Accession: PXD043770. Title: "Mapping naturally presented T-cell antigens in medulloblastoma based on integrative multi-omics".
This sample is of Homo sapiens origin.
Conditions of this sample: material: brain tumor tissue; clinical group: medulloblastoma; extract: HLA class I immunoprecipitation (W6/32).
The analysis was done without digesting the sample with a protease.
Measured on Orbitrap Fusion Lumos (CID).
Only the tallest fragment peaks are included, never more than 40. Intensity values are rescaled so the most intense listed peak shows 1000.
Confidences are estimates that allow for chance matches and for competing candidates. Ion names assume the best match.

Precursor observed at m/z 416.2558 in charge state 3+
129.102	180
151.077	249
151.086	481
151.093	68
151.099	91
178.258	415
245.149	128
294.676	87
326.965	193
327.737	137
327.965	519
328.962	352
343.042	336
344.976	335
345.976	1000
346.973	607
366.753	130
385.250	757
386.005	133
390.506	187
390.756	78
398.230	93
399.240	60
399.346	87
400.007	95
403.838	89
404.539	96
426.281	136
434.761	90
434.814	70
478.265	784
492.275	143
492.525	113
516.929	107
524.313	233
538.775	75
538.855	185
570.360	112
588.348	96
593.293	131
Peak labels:
| m/z | ion |
|---|---|
| 129.102 | y1-H2O |
| 327.737 | b6++ |
| 385.250 | b7++ |
| 478.265 | y4 |
| 524.313 | y9++ |
| 593.293 | y5 |
Top candidate: AKKKVVDPFSK, probability 90%
Modified residues: none
Chemical formula: C58H99N15O15
Theoretical neutral mass: 1245.7445 Da
Precursor error: +0.9 ppm
Matched intensity: 24%
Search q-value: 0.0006
Protein: Small ribosomal subunit protein eS1 (RPS3A, P61247)
Location: 17-27
Species: Homo sapiens
Residues whose order the peaks leave open: A1-K2, K3-V6, P8-K11